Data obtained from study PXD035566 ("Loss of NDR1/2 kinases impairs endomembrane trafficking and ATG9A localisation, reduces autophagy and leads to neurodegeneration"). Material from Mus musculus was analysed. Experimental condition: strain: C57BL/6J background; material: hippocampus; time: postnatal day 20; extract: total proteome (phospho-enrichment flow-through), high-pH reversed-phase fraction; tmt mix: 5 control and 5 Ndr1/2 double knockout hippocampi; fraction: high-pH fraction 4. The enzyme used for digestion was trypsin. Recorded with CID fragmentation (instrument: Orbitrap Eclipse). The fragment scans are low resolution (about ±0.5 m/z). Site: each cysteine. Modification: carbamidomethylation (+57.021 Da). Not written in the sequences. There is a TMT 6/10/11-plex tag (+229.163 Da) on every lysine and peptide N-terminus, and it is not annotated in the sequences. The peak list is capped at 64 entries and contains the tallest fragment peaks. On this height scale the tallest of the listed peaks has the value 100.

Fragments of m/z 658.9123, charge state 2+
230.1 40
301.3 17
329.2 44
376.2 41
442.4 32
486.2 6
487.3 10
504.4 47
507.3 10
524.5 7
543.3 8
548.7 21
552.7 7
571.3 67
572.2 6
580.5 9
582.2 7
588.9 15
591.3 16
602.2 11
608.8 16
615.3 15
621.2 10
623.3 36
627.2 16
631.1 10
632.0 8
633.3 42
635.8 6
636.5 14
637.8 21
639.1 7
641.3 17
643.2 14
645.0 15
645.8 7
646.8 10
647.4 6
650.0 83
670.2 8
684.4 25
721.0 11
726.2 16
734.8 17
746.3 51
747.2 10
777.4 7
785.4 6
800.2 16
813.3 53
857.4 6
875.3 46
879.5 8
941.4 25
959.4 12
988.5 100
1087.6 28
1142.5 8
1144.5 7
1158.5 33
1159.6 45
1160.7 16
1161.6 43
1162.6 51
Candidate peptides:
1. VLELEQK (99%)
Precursor error: -1.3 ppm
Species: Mus musculus
Neutral mass: 1315.810 Da
Residues the ladder does not order: none
Assignments:
301.3 → a1
329.2 → b1
376.2 → y1
442.4 → b2
486.2 → y2-18
487.3 → y2-17
504.4 → y2
543.3 → a3
571.3 → b3
572.2 → b3 M+1
615.3 → y3-18
633.3 → y3
650.0 → precursor-18^2
684.4 → b4
746.3 → y4
747.2 → y4 M+1
785.4 → a5
813.3 → b5
857.4 → y5-18
875.3 → y5
941.4 → b6
988.5 → y6